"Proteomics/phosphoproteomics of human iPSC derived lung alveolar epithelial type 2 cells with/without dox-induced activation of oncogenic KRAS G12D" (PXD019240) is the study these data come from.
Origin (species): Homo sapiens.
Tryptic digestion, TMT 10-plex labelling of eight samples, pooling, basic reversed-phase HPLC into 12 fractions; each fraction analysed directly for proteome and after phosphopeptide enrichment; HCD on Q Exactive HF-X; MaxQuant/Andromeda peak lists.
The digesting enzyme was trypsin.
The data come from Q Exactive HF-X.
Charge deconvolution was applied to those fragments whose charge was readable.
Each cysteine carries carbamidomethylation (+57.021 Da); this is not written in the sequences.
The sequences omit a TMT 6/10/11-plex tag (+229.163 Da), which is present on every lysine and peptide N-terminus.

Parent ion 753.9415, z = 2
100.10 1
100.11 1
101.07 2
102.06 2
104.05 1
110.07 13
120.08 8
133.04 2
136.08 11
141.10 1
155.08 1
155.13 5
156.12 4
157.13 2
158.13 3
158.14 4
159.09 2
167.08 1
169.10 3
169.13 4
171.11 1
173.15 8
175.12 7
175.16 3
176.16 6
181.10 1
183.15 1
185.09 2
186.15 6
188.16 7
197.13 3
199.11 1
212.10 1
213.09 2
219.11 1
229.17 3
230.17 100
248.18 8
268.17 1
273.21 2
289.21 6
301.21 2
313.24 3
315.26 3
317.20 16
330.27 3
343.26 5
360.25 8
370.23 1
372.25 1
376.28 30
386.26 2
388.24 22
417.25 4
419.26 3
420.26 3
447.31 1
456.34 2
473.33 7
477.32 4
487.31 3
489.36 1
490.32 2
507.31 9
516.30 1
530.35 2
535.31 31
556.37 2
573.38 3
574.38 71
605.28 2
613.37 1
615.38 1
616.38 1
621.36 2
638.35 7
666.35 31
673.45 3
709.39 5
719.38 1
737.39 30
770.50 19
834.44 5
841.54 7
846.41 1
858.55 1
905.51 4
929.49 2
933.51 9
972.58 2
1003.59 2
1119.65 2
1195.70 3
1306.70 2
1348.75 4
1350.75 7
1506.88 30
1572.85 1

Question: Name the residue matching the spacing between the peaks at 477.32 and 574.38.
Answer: The spacing of 97.06 matches proline (P), whose residue mass is 97.05.

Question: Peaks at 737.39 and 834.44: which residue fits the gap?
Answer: Gap: 97.05 | Match: proline (P) | Residue mass: 97.05

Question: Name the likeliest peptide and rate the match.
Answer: SAFMAPVPTK (confidence 99%)

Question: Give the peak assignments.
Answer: 230.17 intact tag, 574.38 y3, 535.31 b3, 666.35 b4, 737.39 b5, 376.28 y1, 1506.88 precursor, 388.24 b2, 770.50 y5, 317.20 b1, 933.51 b7, 507.31 a3, 120.08 imm F, 360.25 a2, 638.35 a4, 841.54 y6, 289.21 a1, 709.39 a5, 834.44 b6, 905.51 a7, 169.13 PV-CO internal, 477.32 y2, 673.45 y4, 197.13 PV internal, 169.10 AP internal, 972.58 y7, 556.37 y3-H2O, 1119.65 y8, 719.38 b5-H2O, 199.11 PT internal, 104.05 imm M, 219.11 AF internal, 370.23 b2-H2O, 141.10 AP-CO internal, 181.10 PT-H2O internal, 268.17 APV internal, 171.11 PT-CO internal

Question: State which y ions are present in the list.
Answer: y1, y2, y3, y4, y5, y6, y7 and y8.